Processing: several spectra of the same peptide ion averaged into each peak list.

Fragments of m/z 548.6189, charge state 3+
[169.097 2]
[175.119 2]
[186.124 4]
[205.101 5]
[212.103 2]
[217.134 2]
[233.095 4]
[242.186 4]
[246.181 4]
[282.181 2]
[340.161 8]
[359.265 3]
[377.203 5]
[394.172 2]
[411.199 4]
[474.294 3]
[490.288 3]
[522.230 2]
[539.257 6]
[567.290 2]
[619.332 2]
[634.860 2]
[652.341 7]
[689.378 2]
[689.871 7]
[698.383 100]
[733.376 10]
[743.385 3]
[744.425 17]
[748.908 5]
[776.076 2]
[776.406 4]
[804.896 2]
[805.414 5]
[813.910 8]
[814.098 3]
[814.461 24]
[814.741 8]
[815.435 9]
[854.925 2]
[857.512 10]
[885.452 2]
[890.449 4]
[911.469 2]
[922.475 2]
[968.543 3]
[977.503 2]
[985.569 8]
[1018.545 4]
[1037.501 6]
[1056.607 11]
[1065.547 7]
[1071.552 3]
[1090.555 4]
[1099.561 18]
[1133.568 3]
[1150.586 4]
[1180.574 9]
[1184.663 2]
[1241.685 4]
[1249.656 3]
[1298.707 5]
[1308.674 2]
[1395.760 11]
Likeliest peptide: M[Oxidation]TPGGQAQIGNVDLVK
Posterior probability: 99%
Chemical formula: C69H118N20O24S | Calculated monoisotopic mass: 1642.8349 Da | Cleavages seen: 12 of 15 | Species: Escherichia coli | Stretches of unproven order: G10-V12, V15-K16
Labelled peaks:
[169.097 2] = ?
[175.119 2] = ?
[186.124 4] = ?
[205.101 5] = ?
[212.103 2] = internal-PGG
[217.134 2] = ?
[233.095 4] = ?
[242.186 4] = ?
[246.181 4] = y2
[282.181 2] = ?
[340.161 8] = internal-PGGQ
[359.265 3] = y3
[377.203 5] = ?
[394.172 2] = ?
[411.199 4] = internal-PGGQA
[474.294 3] = y4
[490.288 3] = ?
[522.230 2] = ?
[539.257 6] = internal-PGGQAQ
[567.290 2] = ?
[619.332 2] = ?
[634.860 2] = ?
[652.341 7] = ?
[689.378 2] = y14-H2O(2+)
[689.871 7] = y14-NH3(2+)
[698.383 100] = y14(2+)
[733.376 10] = ?
[743.385 3] = ?
[744.425 17] = y7
[748.908 5] = y15(2+)
[776.076 2] = ?
[776.406 4] = ?
[804.896 2] = ?
[805.414 5] = ?
[813.910 8] = ?
[814.098 3] = ?
[814.461 24] = ?
[814.741 8] = ?
[815.435 9] = ?
[854.925 2] = ?
[857.512 10] = y8
[885.452 2] = ?
[890.449 4] = ?
[911.469 2] = ?
[922.475 2] = ?
[968.543 3] = y9-NH3
[977.503 2] = ?
[985.569 8] = y9
[1018.545 4] = ?
[1037.501 6] = ?
[1056.607 11] = y10
[1065.547 7] = ?
[1071.552 3] = ?
[1090.555 4] = ?
[1099.561 18] = ?
[1133.568 3] = ?
[1150.586 4] = ?
[1180.574 9] = ?
[1184.663 2] = y11
[1241.685 4] = y12
[1249.656 3] = ?
[1298.707 5] = y13
[1308.674 2] = ?
[1395.760 11] = y14

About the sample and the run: Origin (species): Escherichia coli. Fragment ions were generated by HCD.